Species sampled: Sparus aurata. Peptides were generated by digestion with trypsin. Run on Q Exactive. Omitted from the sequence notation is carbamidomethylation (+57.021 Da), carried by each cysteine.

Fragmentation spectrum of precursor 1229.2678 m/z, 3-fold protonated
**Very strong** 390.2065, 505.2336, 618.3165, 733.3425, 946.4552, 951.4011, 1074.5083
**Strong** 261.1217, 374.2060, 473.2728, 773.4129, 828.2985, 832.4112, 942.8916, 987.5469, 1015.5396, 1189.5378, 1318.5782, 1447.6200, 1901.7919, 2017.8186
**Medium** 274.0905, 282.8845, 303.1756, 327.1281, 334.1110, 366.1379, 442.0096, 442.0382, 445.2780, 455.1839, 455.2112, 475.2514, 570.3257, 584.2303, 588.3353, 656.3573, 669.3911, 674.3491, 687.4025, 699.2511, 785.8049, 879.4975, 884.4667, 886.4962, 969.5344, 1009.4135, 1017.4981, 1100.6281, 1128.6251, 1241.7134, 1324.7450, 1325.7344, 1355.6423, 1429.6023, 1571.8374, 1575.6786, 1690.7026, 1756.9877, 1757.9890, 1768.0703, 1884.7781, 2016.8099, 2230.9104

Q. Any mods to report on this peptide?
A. Modifications to report: none.

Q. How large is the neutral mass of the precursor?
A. M = (m/z − 1.00728) × 3 = 3684.782 Da.

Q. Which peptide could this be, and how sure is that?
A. TLPYLVSNVIELLDVDPNDQEEDGANVDLDSQR
P(correct): 99%

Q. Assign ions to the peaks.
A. 261.1217 -> int. PY, 303.1756 -> y2, 327.1281 -> int. DPN, 374.2060 -> int. LPY, 390.2065 -> y3, 455.1839 -> int. PNDQ, 473.2728 -> int. PYLV, 475.2514 -> b4, 505.2336 -> y4, 570.3257 -> b5-H2O, 584.2303 -> int. PNDQE, 588.3353 -> b5, 618.3165 -> y5, 669.3911 -> b6-H2O, 674.3491 -> int. PYLVSN, 687.4025 -> b6, 733.3425 -> y6, 832.4112 -> y7, 942.8916 -> y17-NH3²⁺, 946.4552 -> y8, 951.4011 -> y17²⁺, 969.5344 -> b9-H2O, 987.5469 -> b9, 1017.4981 -> y9, 1074.5083 -> y10, 1100.6281 -> b10, 1189.5378 -> y11, 1318.5782 -> y12, 1324.7450 -> b12-H2O, 1325.7344 -> b12-NH3, 1429.6023 -> y13-H2O, 1447.6200 -> y13, 1575.6786 -> y14, 1690.7026 -> y15, 1884.7781 -> y17-NH3, 1901.7919 -> y17, 2016.8099 -> y18, 2017.8186 -> y18 13C, 2230.9104 -> y20

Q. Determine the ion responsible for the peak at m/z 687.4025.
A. m/z 687.4025 is labelled b6, which refers to the first 6 residues (TLPYLV), charge 1+.

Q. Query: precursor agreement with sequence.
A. The deviation from the calculated m/z of 1229.2620 is +4.7 ppm.